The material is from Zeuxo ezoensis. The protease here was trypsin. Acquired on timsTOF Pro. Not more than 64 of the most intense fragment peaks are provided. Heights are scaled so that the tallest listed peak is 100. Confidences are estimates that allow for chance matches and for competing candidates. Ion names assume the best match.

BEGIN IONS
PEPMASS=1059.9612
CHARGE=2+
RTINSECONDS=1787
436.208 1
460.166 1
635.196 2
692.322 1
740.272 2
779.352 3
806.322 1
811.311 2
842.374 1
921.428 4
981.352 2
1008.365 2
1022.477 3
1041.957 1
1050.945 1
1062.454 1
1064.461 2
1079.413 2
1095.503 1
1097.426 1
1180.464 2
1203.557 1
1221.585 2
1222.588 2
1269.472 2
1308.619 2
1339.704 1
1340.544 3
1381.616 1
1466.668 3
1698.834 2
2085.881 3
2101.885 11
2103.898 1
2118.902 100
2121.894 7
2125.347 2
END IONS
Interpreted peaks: [(436.208, "y4"), (692.322, "y7 +NAA"), (779.352, "y8 +S"), (921.428, "y10 +AA"), (1022.477, "y11 +T"), (1221.585, "y13 +QA"), (1308.619, "y14 +S"), (1466.668, "y16 +SA"), (740.272, "b7"), (811.311, "b8 +A"), (1097.426, "b11 +SQA"), (1340.544, "b14 +TAA"), (1203.557, "y13-H2O"), (842.374, "y18-NH3++"), (1008.365, "b10-H2O"), (1079.413, "b11-H2O"), (1180.464, "b12-H2O"), (1050.945, "p-H2O++"), (2118.902, "p"), (1222.588, "y13 isotope")]
First choice: SN(deam)SEAYSASQATAASNAASSSR
Confidence: 80%
Alternatives: none of these [20%]
Precursor neutral mass: 2117.908 Da